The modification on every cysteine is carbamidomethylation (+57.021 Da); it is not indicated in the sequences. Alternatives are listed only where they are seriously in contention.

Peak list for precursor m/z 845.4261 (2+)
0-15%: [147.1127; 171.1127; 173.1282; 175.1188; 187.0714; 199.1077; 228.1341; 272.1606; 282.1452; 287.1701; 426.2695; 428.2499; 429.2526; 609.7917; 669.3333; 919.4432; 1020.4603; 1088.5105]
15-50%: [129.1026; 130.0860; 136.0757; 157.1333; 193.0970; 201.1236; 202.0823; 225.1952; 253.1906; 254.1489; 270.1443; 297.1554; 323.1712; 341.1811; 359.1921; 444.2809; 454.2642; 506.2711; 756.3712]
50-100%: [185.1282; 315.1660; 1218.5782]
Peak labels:
175.1188 → y1+ +R
506.2711 → y4+ +PAY
669.3333 → y5+ +Y
756.3712 → y6+ +S
1218.5782 → y10+
609.7917 → y10++
185.1282 → b2+ +AL
272.1606 → b3+ +S
359.1921 → b4+ +S
254.1489 → b3-H2O+
341.1811 → b4-H2O+
454.2642 → b5-H2O+
157.1333 → a2+
171.1127 → int(PT-CO)
173.1282 → int(LS-CO)
199.1077 → int(PT)
201.1236 → int(LS)
136.0757 → immonium Y
Top candidate: ALSSLPTTYSYPAYR
Match confidence: very strong
Modified residues: none | Calculated mass: 1688.8410 Da | Matched intensity: 53% | From protein: Complement component C7 (c7b, A0A1S3LH18) | Residues: 267-281 | Neutral mass: 1688.838 Da

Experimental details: This one is from Salmo salar. Recorded for this sample: material: blood serum. The enzyme used for digestion was trypsin. Fragmentation by HCD; spectra measured on Q Exactive.